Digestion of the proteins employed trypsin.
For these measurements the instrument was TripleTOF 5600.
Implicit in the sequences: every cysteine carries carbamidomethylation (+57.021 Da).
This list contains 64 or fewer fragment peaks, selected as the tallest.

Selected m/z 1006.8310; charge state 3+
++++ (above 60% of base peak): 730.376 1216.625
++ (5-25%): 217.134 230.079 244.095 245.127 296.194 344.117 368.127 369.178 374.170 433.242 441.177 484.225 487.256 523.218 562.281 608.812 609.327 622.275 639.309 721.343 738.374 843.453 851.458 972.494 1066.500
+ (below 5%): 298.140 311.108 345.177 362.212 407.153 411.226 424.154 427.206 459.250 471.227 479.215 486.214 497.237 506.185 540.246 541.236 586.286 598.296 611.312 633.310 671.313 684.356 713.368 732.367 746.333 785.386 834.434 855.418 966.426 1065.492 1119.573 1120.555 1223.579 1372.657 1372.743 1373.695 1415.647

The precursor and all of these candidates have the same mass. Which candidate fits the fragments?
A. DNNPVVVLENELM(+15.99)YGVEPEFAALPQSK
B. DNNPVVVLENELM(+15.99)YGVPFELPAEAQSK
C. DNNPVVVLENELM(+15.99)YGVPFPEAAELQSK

Choose B, DNNPVVVLENELM(+15.99)YGVPFELPAEAQSK. Matched b and y ion counts: 11 for A, 17 for B and 12 for C.

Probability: 0.98
Annotation: {"y4": 433.24, "y5": 562.28, "y6": 633.31, "y7": 730.38, "y8": 843.45, "y9": 972.49, "y10": 1119.57, "y11": 1216.63, "y11 2+": 608.81, "b2": 230.08, "b3": 344.12, "b4": 441.18, "b5": 540.25, "b6": 639.31, "b7": 738.37, "b8": 851.46, "b11": 1223.58, "y3-NH3": 345.18, "b4-NH3": 424.15, "b5-NH3": 523.22, "b6-NH3": 622.28, "b7-NH3": 721.34, "b8-NH3": 834.43, "a6": 611.31, "internal PF-CO": 217.13, "internal PF": 245.13, "internal PVV": 296.19, "internal PAE": 298.14, "internal M(+15.99)YG": 368.13, "internal PAEA": 369.18, "internal PFE": 374.17, "internal PFEL": 487.26, "internal PAEAQ": 497.24}